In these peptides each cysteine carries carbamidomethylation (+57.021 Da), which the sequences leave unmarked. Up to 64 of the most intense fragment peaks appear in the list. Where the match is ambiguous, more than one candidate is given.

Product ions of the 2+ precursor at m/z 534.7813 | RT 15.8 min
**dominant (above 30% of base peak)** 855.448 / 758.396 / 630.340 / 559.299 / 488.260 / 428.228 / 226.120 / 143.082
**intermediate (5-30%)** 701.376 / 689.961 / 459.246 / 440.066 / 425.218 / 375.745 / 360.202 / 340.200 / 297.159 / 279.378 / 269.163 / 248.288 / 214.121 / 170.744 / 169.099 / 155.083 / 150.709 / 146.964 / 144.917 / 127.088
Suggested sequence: AAAPGAAAGAGGAR (0.99)
Chemical formula: C43H73N17O15 | Error: +0.8 ppm | Matched intensity: 85% | Source protein: Ankyrin repeat domain-containing protein 17 isoform X1 (LOC113496677, A0A7E5VUF2) | Position in protein: 713-726 | Taxon: Trichoplusia ni | Specificity: one end was not made by the enzyme | Residues the ladder does not order: G9-A10, G11-R14
Matched peaks: 127.088 -> internal-PG-CO | 143.082 -> b(2) | 155.083 -> internal-PG | 169.099 -> internal-AP | 214.121 -> b(3) | 226.120 -> internal-APG | 297.159 -> internal-AAPG | 360.202 -> y(4) | 425.218 -> internal-PGAAAG | 428.228 -> y(11)++ | 488.260 -> y(6) | 559.299 -> y(7) | 630.340 -> y(8) | 701.376 -> y(9) | 758.396 -> y(10) | 855.448 -> y(11)

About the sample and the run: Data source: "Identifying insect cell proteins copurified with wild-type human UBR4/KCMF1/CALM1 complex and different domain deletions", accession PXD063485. Organism: Trichoplusia ni. Experimental condition: strain: High Five cells; material: purified recombinant human UBR4/KCMF1/CALM1 complex with copurified insect proteins; extract: HisTrap affinity and size-exclusion purification. Proteins were digested with trypsin. MS2 spectra: HCD, acquired on Orbitrap Exploris 480.